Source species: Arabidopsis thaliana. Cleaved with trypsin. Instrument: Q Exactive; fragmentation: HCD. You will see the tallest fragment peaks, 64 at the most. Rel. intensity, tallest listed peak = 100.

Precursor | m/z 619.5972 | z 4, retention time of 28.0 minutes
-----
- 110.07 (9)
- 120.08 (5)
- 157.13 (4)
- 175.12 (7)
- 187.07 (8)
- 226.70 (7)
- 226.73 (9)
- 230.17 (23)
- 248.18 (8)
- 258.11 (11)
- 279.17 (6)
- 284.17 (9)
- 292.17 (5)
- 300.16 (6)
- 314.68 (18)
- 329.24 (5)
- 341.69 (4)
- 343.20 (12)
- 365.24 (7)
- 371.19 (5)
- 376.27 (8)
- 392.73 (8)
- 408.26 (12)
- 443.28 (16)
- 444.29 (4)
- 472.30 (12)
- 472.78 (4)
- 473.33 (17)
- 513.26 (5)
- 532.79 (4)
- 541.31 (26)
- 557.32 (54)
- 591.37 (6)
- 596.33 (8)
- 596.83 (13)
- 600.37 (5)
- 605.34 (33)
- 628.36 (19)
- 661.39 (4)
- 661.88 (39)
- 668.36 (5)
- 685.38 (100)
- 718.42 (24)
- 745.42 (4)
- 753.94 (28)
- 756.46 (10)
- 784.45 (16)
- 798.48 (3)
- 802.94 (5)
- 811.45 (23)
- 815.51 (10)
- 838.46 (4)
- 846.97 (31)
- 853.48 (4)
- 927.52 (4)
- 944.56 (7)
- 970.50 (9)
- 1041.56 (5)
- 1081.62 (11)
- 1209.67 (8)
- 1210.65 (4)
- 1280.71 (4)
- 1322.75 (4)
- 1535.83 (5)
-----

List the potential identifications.
[TMT6plex]-VNNAGVANALIQHEWRPK[TMT6plex]
Confidence: 90%

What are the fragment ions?
376.27: y1
473.33: y2
815.51: y4
408.26: y4^2
944.56: y5
472.78: y5^2
1081.62: y6
541.31: y6^2
1209.67: y7
605.34: y7^2
1322.75: y8
661.88: y8^2
718.42: y9^2
753.94: y10^2
329.24: b1
443.28: b2
557.32: b3
628.36: b4
685.38: b5
784.45: b6
668.36: b16^3
798.48: y4-NH3
927.52: y5-NH3
532.79: y6-NH3^2
596.33: y7-H2O^2
596.83: y7-NH3^2
745.42: y10-NH3^2
838.46: b7-NH3
1041.56: b17-H2O^2
600.37: a4
756.46: a6
110.07: imm. H
230.17: whole tag
1210.65: y7 13C

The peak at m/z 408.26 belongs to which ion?
The signal at m/z 408.26 corresponds to y4^2, namely the last 4 residues (WRPK), charge 2+.